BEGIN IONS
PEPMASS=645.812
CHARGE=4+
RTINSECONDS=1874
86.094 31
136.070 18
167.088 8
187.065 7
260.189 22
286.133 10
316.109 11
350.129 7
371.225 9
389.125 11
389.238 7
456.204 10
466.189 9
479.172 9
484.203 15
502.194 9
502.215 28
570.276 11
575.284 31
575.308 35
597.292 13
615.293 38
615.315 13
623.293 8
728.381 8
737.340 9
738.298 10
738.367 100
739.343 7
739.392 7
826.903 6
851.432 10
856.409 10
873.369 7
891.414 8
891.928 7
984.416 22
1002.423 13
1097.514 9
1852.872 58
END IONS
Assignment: LGDTDLIAEVEH[+57.0215]DYTIYGEELK (45%) or LGDTDLIAEVE[+57.0215]HDYTIYGEELK (10%) or LGDTDLIAEVEHD[+57.0215]YTIYGEELK (10%)
Fragment annotation for the leading candidate: L/I immonium at 86.094, y2 at 260.189, b3 at 286.133, GEE internal at 316.109, YGE internal at 350.129, y3-H2O at 371.225, GDTD internal at 389.125, y3 at 389.238, YGEE internal at 479.172, b5-H2O at 484.203, b5 at 502.215, y5 at 575.308, b6-H2O at 597.292, b6 at 615.293, b7 at 728.381, y6 at 738.367, y13++ at 826.903, y7 at 851.432, b15-H2O++ at 856.409, y14++ at 891.414, y14++ M+1 at 891.928, y18++ at 1097.514, y15 at 1852.872

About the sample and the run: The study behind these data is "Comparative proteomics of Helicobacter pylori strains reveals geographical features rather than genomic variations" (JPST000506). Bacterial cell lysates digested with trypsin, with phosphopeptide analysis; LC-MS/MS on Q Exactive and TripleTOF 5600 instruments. Conditions of this sample: organism: Helicobacter pylori. The protein sample was treated with trypsin for digestion.